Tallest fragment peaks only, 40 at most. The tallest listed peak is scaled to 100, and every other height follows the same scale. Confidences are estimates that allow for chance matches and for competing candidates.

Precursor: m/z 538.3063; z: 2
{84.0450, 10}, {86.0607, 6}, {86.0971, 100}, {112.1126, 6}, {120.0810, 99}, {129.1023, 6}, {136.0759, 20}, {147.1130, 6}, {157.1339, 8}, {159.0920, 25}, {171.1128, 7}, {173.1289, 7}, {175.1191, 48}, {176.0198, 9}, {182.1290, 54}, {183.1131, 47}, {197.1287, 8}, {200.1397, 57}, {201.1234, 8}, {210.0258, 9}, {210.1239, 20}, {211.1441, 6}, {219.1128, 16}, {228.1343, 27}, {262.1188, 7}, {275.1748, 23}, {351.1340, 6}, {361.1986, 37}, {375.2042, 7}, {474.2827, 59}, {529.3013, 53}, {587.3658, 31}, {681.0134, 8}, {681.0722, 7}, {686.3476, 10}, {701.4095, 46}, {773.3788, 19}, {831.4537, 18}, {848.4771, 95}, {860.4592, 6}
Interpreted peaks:
y1: 175.1191
y2: 361.1986
y3: 474.2827
y4: 587.3658
y5: 701.4095
y6: 848.4771
b2: 228.1343
b3: 375.2042
y6-NH3: 831.4537
b2-H2O: 210.1239
a2: 200.1397
prec-H2O^2: 529.3013
int FN: 262.1188
imm. Q-NH3: 84.0450
imm. L/I: 86.0971
imm. F: 120.0810
imm. W: 159.0920
ID: QVFNILWR, very strong
Modified residues: none
Formula: C52H78N14O11
Theoretical neutral mass: 1074.5974 Da
Mass error: +0.6 ppm
Matched intensity: 71%
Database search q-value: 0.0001
Protein's organism: Synechocystis sp.
Precursor neutral mass: 1074.598 Da

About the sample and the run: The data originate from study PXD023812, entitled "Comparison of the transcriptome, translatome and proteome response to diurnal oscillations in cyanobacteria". Sample source (organism): Synechocystis sp. PCC 6803 substr. GT-I. Experimental condition: strain: PCC 6803 substrain GT-I; material: cells; medium: BG-11; setting: turbidostat photobioreactor, artificial day-night light regime, 7% CO2. enzyme=trypsin. These are HCD spectra acquired on Q Exactive HF.